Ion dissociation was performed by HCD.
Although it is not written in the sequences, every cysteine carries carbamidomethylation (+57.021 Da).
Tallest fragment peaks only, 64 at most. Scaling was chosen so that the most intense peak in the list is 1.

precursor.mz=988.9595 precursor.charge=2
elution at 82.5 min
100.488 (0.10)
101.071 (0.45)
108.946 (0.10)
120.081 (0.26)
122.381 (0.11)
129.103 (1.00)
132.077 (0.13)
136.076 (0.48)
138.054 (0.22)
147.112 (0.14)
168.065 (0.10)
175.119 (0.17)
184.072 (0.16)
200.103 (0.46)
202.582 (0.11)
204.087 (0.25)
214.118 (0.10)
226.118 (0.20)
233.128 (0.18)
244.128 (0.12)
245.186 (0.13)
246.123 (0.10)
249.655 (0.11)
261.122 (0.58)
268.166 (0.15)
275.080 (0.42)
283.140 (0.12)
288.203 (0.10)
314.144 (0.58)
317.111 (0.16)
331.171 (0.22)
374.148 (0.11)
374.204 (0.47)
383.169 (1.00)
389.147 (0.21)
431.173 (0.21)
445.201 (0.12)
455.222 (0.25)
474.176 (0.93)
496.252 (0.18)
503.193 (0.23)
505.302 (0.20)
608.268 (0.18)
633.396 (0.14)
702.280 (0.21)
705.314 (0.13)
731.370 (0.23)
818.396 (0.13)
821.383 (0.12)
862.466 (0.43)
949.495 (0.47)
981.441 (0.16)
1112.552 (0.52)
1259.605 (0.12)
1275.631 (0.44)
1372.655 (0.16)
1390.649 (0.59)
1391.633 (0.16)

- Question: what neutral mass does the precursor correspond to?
  First m/z − 1.00728, then × 2: 1975.904 Da.

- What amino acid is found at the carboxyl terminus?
  The residue is leucine or isoleucine (L/I).

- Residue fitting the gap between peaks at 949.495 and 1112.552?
  Difference 163.057, in line with tyrosine (Y) (residue mass 163.063).

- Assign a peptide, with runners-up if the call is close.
  [+43.0058]-GVNCIDYYSGGDKPYLI
Match probability: 99%

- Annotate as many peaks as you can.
  136.076: Imm-Y | 200.103: b2 | 245.186: y2 | 314.144: b3 | 317.111: int. SGGD | 374.148: int. VNC | 374.204: int. PYL | 389.147: int. CID | 474.176: b4 | 503.193: int. NCID | 505.302: y4 | 633.396: y5 | 702.280: b6 | 862.466: y8 | 949.495: y9 | 1112.552: y10 | 1275.631: y11 | 1372.655: y12-18 | 1390.649: y12

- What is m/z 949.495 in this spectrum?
  m/z 949.495 is due to y9, that is, the last 9 residues (SGGDKPYLI), charge 1+.

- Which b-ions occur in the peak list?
  b2, b3, b4 and b6.

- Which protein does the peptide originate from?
  Coatomer subunit beta' (COPB2, P35606), residues 187 to 203.

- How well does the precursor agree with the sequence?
  The theoretical m/z is 988.9566, which gives an error of +3.0 ppm.